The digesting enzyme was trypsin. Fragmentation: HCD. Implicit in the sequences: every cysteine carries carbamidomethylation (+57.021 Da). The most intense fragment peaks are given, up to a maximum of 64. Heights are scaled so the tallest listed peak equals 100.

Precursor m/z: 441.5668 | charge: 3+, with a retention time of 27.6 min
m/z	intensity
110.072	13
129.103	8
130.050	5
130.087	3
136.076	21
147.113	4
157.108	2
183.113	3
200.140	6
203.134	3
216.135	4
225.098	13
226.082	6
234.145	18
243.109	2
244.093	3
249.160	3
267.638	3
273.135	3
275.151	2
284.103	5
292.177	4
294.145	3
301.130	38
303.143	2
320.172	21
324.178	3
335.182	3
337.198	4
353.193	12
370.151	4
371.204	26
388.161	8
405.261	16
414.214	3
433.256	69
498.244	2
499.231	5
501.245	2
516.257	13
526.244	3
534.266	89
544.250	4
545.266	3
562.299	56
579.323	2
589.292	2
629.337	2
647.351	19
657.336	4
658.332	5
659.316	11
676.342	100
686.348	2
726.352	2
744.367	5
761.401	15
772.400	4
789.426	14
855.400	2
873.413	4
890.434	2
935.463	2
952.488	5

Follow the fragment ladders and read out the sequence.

The precursor has m/z 441.5668 and charge 3+, which gives a neutral mass of 1321.679 Da.

For the y series, read from the C-terminus and start from water plus a proton (19.018):
y1 147.113: +128.095 = K
y2 234.145: +87.032 = S
y3 371.204: +137.059 = H
y4 534.266: +163.062 = Y
y5 647.351: +113.085 = L/I
y6 761.401: +114.050 = N
y7 890.434: +129.033 = E
Last y ion to whole peptide (MH+): 432.25 = an unassigned stretch

b series, read from the N-terminus, starting from a proton (1.007):
b2 320.172: +319.165 = possibly R + Y (order not shown)
b3 433.256: +113.084 = L/I
b4 562.299: +129.043 = E
b5 676.342: +114.043 = N
b6 789.426: +113.084 = L/I
b7 952.488: +163.062 = Y
Difference between MH+ less water and the last b ion: 352.19 = an unassigned stretch

These steps get as far as (319.165 Da)LENLYHSK, leaving the gaps open. Leu and Ile weigh the same, so both are written L.

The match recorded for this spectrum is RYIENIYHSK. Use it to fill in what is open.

- RY: calculated 319.164, observed 319.165
Whole peptide: calculated 1321.678 Da, measured 1321.679.

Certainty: almost certain
Annotation: y1 at 147.11, y2 at 234.15, y3 at 371.20, y4 at 534.27, y4(2+) at 267.64, y5 at 647.35, y5(2+) at 324.18, y6 at 761.40, y7 at 890.43, b2 at 320.17, b3 at 433.26, b4 at 562.30, b5 at 676.34, b6 at 789.43, b7 at 952.49, y1-H2O at 129.10, y1-NH3 at 130.09, y2-H2O at 216.14, y3-H2O at 353.19, y4-H2O at 516.26, y5-H2O at 629.34, y6-NH3 at 744.37, y7-NH3 at 873.41, b2-NH3 at 303.14, b5-H2O at 658.33, b5-NH3 at 659.32, b6-NH3 at 772.40, b7-NH3 at 935.46, a2 at 292.18, a3 at 405.26, internal HS at 225.10, internal EN-H2O at 226.08, internal EN at 244.09, internal YH-CO at 273.14, internal YH at 301.13, internal YHS-H2O at 370.15, internal YHS at 388.16, internal IYH at 414.21, internal IYHS at 501.25, imm. H at 110.07, imm. Y at 136.08